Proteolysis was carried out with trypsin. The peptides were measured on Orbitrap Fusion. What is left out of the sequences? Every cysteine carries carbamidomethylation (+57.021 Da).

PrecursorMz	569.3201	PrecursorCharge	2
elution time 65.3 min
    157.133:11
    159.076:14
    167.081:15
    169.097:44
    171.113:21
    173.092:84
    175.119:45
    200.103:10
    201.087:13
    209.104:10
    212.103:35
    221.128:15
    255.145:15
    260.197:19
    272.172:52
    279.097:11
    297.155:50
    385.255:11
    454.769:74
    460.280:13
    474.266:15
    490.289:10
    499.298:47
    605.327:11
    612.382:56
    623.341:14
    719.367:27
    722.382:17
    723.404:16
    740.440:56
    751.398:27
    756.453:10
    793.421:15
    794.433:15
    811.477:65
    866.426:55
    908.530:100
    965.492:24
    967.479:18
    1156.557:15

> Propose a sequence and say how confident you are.
  ASAPAQINIPR 0.90
  ASAPAQLNIPR 0.10
Mass alone cannot separate the I and L versions.

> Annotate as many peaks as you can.
b2 at 159.076 | internal AP at 169.097 | y1 at 175.119 | internal AQ at 200.103 | b3-H2O at 212.103 | y2-NH3 at 255.145 | y2 at 272.172 | internal PAQ at 297.155 | y3 at 385.255 | y8^2+ at 454.769 | y9^2+ at 490.289 | y4 at 499.298 | y5 at 612.382 | y6 at 740.440 | y7 at 811.477 | y8 at 908.530

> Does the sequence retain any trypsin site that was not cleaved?
None.

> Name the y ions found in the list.
y1, y2, y3, y4, y5, y6, y7, y8 and y9.

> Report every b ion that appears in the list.
b2.